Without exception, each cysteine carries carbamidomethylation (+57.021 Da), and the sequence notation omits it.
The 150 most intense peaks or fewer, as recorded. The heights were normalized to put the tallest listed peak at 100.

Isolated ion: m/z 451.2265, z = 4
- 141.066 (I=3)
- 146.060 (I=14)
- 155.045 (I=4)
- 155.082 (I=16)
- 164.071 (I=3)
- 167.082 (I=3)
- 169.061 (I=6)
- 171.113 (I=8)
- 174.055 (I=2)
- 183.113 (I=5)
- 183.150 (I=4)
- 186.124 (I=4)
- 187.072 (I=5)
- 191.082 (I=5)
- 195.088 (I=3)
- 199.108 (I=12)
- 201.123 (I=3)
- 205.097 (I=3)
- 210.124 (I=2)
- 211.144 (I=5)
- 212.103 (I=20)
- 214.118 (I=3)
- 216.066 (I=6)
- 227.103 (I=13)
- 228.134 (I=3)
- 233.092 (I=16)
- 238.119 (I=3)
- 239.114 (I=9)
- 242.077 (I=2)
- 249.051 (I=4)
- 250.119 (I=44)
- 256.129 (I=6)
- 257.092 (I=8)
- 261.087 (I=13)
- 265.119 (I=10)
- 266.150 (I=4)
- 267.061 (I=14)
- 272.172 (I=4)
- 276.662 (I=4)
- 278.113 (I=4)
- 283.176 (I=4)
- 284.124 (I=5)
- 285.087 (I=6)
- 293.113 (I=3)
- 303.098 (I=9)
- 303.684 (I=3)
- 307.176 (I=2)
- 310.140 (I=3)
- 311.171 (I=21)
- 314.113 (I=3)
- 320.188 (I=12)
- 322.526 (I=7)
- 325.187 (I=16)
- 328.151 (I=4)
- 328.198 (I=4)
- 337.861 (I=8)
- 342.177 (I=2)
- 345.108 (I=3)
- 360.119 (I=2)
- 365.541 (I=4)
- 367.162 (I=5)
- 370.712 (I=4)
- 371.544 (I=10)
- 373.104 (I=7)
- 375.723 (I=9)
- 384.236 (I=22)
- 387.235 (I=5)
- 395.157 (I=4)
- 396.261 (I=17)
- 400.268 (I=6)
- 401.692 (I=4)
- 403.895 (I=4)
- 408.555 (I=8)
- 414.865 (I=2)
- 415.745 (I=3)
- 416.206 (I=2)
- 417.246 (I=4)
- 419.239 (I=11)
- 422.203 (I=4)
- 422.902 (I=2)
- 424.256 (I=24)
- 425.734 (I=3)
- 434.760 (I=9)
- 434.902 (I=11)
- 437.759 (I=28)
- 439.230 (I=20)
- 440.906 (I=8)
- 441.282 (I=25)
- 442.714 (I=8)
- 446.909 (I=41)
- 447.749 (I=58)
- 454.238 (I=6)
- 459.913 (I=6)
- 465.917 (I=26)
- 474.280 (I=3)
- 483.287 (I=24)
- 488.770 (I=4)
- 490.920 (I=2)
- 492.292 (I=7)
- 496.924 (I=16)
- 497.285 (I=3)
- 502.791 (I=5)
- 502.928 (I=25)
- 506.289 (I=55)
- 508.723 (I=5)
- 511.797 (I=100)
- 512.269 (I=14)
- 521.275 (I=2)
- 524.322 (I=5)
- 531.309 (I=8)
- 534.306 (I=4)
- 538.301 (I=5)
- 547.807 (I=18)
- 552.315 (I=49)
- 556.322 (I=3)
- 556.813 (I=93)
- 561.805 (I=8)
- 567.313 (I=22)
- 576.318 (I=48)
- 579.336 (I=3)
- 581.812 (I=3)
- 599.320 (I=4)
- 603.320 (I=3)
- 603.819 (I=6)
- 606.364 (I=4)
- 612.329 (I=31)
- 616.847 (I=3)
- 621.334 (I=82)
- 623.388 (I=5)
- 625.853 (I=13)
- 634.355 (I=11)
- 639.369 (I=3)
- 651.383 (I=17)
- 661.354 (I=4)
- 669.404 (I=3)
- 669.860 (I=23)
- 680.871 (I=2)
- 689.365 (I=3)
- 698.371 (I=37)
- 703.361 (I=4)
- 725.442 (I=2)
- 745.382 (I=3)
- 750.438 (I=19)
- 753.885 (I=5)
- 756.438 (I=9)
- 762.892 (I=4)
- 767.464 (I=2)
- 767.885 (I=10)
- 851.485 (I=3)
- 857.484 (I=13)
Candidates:
- NYEGPETHTSLRRLE, probability 99%
Modifications: none
Chemical formula: C76H120N24O27
Error: +0.8 ppm
Matched intensity: 36%
Bond coverage: 9 of 14
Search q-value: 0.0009
Measured neutral mass: 1800.877 Da
Residues whose order the peaks leave open: N1-Y2, S10-R12, R13-E15
Peak annotations: y9++ 556.813; y10++ 621.334; y8++ 506.289; a2 250.119; y11+++ 446.909; y12++ 698.371; y10-H2O++ 612.329; y7++ 437.759; y12+++ 465.917; y11++ 669.860; int. HTSL 439.230; y9-H2O++ 547.807; b2-NH3 261.087; y7-NH3 857.484; y9+++ 371.544; y6-NH3 756.438; y8+++ 337.861; int. EGP 284.124; y13-H2O++ 753.885; y6++ 387.235; y3 417.246; b2 278.113; y11-NH3++ 661.354; y13++ 762.892; int. PET 328.151; y8-H2O++ 497.285; y5-NH3 669.404; int. PET-H2O 310.140; y12-H2O++ 689.365; y4-NH3 556.322

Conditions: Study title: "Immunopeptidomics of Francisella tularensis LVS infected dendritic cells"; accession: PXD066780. No protease step here; the peptides were measured undigested. Instrument of acquisition: Q Exactive.